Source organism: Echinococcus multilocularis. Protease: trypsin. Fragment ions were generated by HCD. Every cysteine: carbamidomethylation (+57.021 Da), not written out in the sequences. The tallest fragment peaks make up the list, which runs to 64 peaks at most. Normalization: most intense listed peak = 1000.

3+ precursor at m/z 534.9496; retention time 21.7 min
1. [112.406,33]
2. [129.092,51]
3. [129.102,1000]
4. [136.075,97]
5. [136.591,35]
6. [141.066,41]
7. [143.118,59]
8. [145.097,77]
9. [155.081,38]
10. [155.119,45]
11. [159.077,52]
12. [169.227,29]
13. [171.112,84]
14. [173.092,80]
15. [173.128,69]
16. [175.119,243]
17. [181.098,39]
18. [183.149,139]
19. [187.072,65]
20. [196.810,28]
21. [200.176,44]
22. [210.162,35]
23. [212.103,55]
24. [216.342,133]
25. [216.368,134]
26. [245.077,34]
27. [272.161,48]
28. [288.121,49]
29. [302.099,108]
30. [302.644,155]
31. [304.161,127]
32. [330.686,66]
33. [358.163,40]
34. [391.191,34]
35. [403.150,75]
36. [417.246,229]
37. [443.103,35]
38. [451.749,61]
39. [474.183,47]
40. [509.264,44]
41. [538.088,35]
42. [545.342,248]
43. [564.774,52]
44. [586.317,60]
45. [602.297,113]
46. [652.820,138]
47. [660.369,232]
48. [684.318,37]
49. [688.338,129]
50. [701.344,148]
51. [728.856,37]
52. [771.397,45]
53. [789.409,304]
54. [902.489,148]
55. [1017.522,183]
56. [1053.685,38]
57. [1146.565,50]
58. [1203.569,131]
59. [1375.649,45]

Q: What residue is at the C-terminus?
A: R, arginine.

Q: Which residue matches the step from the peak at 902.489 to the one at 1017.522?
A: The residue mass of aspartate (D) is 115.027, which matches the gap of 115.033.

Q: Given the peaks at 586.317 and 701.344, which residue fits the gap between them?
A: Peak-to-peak difference 115.027; matches aspartate (D), residue mass 115.027.

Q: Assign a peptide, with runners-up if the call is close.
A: KVATGEDLEDKLER
Match probability: 0.99

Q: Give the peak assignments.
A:
y1 175.119
y2 304.161
y3 417.246
y4 545.342
y5 660.369
y5^2 330.686
y6 789.409
y7 902.489
y7^2 451.749
y8 1017.522
y8^2 509.264
y9 1146.565
y10^2 602.297
y11^2 652.820
y12^2 688.338
b6 586.317
b7 701.344
y6-H2O 771.397
y9-H2O^2 564.774
b2-H2O 210.162
b7-NH3 684.318
a2 200.176
internal-TG-H2O 141.066
internal-VA-CO 143.118
internal-AT-CO 145.097
internal-AT-H2O 155.081
internal-TG 159.077
internal-VA 171.112
internal-AT 173.092
internal-GE 187.072
internal-ED 245.077
internal-VAT 272.161
internal-TGE 288.121
internal-GED 302.099
internal-EDL 358.163